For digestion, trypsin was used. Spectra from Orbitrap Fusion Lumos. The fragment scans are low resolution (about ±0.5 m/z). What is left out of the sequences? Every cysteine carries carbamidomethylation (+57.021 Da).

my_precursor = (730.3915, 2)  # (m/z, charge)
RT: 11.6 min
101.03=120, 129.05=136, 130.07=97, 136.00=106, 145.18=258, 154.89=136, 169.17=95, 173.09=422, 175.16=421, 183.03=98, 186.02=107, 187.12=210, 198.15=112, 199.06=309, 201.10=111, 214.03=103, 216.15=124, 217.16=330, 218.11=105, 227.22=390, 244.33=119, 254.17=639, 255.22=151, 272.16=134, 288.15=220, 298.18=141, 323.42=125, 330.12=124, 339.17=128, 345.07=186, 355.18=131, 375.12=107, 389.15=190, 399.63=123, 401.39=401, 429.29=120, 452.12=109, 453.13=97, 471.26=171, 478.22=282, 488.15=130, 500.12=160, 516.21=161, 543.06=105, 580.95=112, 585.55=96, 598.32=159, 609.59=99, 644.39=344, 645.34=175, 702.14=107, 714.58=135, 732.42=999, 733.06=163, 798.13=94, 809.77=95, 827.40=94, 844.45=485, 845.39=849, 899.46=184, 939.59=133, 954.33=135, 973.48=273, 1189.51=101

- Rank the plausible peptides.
  * ATVSEQLSQDLLR [firm]

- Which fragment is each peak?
  145.18: a2, 173.09: b2, 175.16: y1, 254.17: b3-H2O, 272.16: b3, 288.15: y2, 401.39: y3, 488.15: b5, 516.21: y4, 598.32: b6-H2O, 644.39: y5, 645.34: y5 isotope, 844.45: y7

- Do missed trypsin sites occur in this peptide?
  Zero missed sites.